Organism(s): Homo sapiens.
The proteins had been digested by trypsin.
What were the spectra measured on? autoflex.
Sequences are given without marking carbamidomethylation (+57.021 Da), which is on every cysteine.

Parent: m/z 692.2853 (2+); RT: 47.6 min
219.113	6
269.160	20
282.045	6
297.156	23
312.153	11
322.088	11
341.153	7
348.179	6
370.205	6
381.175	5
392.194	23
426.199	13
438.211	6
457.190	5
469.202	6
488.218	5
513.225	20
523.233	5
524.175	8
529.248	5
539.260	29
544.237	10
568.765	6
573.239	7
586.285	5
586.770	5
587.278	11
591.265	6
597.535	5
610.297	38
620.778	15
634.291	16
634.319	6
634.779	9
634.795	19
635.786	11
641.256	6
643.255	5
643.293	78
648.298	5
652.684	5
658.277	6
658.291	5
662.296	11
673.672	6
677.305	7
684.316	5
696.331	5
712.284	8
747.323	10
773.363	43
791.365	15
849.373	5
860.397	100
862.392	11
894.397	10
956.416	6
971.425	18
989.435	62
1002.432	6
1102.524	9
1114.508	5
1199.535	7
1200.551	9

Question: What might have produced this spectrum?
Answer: NS(ph)LESYAFNMK
Certainty: 0.99
Competing matches: n/a

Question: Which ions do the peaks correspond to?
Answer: [(392.194, "y3"), (539.260, "y4"), (610.297, "y5"), (773.363, "y6"), (860.397, "y7"), (989.435, "y8"), (1102.524, "y9"), (282.045, "b2"), (524.175, "b4"), (971.425, "y8-H2O"), (586.285, "y10-H3PO4^2"), (297.156, "b3-H3PO4"), (426.199, "b4-H3PO4"), (513.225, "b5-H3PO4"), (747.323, "b7-H3PO4"), (894.397, "b8-H3PO4"), (643.293, "prec-H3PO4^2"), (219.113, "AF internal"), (469.202, "SYAF internal")]

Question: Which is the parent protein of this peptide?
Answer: Heat shock cognate 71 kDa protein (HSPA8, P11142), residues 540 to 550.

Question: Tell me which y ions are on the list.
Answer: y3, y4, y5, y6, y7, y8 and y9.

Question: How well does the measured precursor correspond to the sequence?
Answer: The expected m/z is 692.2862, making the error -1.2 ppm.

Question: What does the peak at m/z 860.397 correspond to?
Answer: The signal at m/z 860.397 is annotated y7: the last 7 residues (SYAFNMK), charge 1+.